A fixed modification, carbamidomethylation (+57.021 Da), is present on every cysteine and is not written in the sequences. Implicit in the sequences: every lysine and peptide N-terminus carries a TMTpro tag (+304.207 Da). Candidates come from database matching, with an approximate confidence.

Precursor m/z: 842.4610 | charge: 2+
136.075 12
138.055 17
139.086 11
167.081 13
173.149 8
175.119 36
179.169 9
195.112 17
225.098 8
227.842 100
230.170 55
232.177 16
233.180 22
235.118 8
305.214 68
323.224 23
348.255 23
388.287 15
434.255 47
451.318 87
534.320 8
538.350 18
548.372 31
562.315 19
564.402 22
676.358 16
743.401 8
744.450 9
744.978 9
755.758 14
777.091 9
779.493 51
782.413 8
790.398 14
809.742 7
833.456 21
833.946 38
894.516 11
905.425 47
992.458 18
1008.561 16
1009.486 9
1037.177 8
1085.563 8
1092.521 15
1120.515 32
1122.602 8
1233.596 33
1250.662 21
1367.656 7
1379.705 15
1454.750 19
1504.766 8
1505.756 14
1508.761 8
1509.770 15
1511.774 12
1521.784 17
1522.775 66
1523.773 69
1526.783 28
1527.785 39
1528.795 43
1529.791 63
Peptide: EQNNDSQLK
Estimated probability: 99%
Alternative assignments: -
PTMs: only the fixed ones
Molecular formula: C58[13C]14H120N16[15N]4O25
Mass error: -0.6 ppm
Intensity explained: 38%
Backbone bonds with an ion: 8 of 8
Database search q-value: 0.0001
From protein: Structural maintenance of chromosomes protein 2 (SMC2, O95347)
Position in protein: 901-909
Stretches of unproven order: none
Marked peaks: y1 +K (451.318); y2 +L (564.402); y4 +SQ (779.493); y5 +D (894.516); y6 +N (1008.561); y7 +N (1122.602); y8 +Q (1250.662); b1 +E (434.255); b2 +Q (562.315); b3 +N (676.358); b4 +N (790.398); b5 +D (905.425); b6 +S (992.458); b7 +Q (1120.515); b8 +L (1233.596); a2 (534.320); a7 (1092.521); p-H2O++ (833.456); p-NH3++ (833.946); intact tag (305.214)

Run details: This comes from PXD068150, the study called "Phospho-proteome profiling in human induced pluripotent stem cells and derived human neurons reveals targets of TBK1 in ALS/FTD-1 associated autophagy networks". Sample species: Homo sapiens. Peptides were generated by digestion with trypsin. Fragment ions were generated by HCD.